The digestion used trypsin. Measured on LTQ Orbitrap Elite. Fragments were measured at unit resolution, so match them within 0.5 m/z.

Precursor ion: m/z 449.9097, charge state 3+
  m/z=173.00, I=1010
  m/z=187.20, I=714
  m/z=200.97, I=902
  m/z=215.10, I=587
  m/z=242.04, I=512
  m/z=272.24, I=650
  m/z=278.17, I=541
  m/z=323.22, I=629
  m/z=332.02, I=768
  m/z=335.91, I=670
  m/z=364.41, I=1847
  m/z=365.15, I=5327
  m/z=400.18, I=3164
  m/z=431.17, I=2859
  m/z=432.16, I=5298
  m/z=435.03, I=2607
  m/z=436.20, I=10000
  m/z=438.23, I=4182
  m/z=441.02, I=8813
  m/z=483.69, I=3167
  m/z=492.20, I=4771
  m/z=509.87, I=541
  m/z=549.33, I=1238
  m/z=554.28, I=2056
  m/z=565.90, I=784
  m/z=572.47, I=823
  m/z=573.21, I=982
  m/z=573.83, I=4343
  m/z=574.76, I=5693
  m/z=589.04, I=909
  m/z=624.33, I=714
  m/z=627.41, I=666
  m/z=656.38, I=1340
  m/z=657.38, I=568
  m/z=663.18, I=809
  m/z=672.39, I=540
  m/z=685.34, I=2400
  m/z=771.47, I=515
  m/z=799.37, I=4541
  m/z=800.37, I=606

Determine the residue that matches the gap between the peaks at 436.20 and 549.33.
Measured gap 113.13 versus residue mass 113.08: a match to leucine or isoleucine (L/I).

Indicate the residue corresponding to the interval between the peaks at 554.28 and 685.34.
Peak-to-peak difference 131.06; matches methionine (M), residue mass 131.04.

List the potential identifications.
1. TPAAAAAMNLASPR[Label:13C(6)] 99%

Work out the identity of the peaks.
{"y4": 436.20, "y3": 365.15, "b11 2+": 492.20, "b9": 799.37, "b9 2+": 400.18, "b8": 685.34, "b7": 554.28, "y5": 549.33, "y13 2+": 624.33, "b9 isotope": 800.37, "y2": 278.17}